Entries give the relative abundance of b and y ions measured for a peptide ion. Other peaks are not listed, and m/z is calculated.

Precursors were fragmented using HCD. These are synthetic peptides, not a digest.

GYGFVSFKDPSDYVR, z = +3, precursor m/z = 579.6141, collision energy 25
> 175.119 0.01 [y1]
> 219.129 0.01 [y3++]
> 221.092 0.16 [b2]
> 274.187 0.01 [y2]
> 276.642 0.01 [y4++]
> 278.114 0.11 [b3]
> 320.158 0.01 [y5++]
> 368.685 0.06 [y6++]
> 425.182 0.05 [b4]
> 426.198 0.01 [y7++]
> 437.251 0.04 [y3]
> 490.246 0.05 [y8++]
> 501.240 0.01 [b9++]
> 524.250 0.03 [b5]
> 549.766 0.01 [b10++]
> 552.278 0.03 [y4]
> 563.780 0.06 [y9++]
> 593.282 0.01 [b11++]
> 607.296 0.39 [y10++]
> 611.282 0.01 [b6]
> 639.310 0.02 [y5]
> 650.796 0.01 [b12++]
> 656.830 0.46 [y11++]
> 730.364 0.14 [y12++]
> 736.362 0.15 [y6]
> 758.351 0.01 [b7]
> 758.875 1.00 [y13++]
> 840.407 0.01 [y14++]
> 851.389 0.07 [y7]
> 979.484 0.02 [y8]
> 1001.473 0.02 [b9]
> 1126.553 0.01 [y9]
> 1213.585 0.01 [y10]
> 1312.653 0.01 [y11]

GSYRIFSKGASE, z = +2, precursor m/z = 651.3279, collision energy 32
> 148.060 0.41 [y1]
> 235.092 1.00 [y2]
> 306.130 0.06 [y3]
> 363.151 0.12 [y4]
> 464.225 0.32 [b4]
> 470.256 0.12 [b8++]
> 491.246 0.28 [y5]
> 498.767 0.60 [b9++]
> 534.285 0.97 [b10++]
> 577.309 0.23 [b5]
> 577.801 0.51 [b11++]
> 579.301 0.09 [y10++]
> 622.817 0.06 [y11++]
> 724.378 0.84 [b6]
> 811.410 0.75 [b7]
> 838.430 0.11 [y8]
> 939.505 0.99 [b8]
> 996.526 0.28 [b9]
> 1067.563 0.33 [b10]

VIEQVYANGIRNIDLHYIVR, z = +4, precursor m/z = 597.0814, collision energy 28
> 175.119 0.05 [y1]
> 213.160 0.74 [b2]
> 342.202 0.14 [b3]
> 344.200 0.14 [y5++]
> 387.271 0.06 [y3]
> 400.742 0.44 [y6++]
> 433.582 0.01 [y10+++]
> 458.256 0.02 [y7++]
> 470.261 0.12 [b4]
> 490.284 0.02 [y12+++]
> 528.299 0.09 [y13+++]
> 550.335 0.20 [y4]
> 551.978 0.22 [y14+++]
> 569.329 0.07 [b5]
> 606.332 1.00 [y15+++]
> 639.355 0.61 [y16+++]
> 649.870 0.05 [y10++]
> 682.041 0.27 [y17+++]
> 687.394 0.08 [y5]
> 704.713 0.01 [b18+++]
> 725.055 0.81 [y18+++]
> 734.923 0.11 [y12++]
> 735.907 0.03 [b13++]
> 762.750 0.08 [y19+++]
> 791.944 0.19 [y13++]
> 800.478 0.05 [y6]
> 803.430 0.03 [b7]
> 827.463 0.29 [y14++]
> 908.995 0.59 [y15++]
> 915.505 0.06 [y7]
> 958.529 0.36 [y16++]
> 1022.558 0.04 [y17++]
> 1087.578 0.01 [b10]

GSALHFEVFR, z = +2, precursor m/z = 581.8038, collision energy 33
> 145.061 0.04 [b2]
> 175.119 0.17 [y1]
> 216.098 0.14 [b3]
> 322.187 0.10 [y2]
> 329.182 0.04 [b4]
> 349.187 0.01 [y5++]
> 417.716 1.00 [y6++]
> 421.256 0.13 [y3]
> 466.241 0.17 [b5]
> 474.259 0.16 [y7++]
> 509.777 0.11 [y8++]
> 550.298 0.27 [y4]
> 553.293 0.07 [y9++]
> 613.309 0.05 [b6]
> 697.367 0.79 [y5]
> 742.352 0.03 [b7]
> 834.426 0.60 [y6]
> 841.420 0.03 [b8]
> 947.510 0.08 [y7]
> 988.489 0.01 [b9]
> 1018.547 0.03 [y8]

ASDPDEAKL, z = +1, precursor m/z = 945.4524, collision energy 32
> 260.197 0.30 [y2]
> 274.103 0.08 [b3]
> 331.234 0.20 [y3]
> 460.277 0.14 [y4]
> 615.226 0.31 [b6]
> 672.356 1.00 [y6]
> 686.263 0.37 [b7]
> 814.358 0.12 [b8]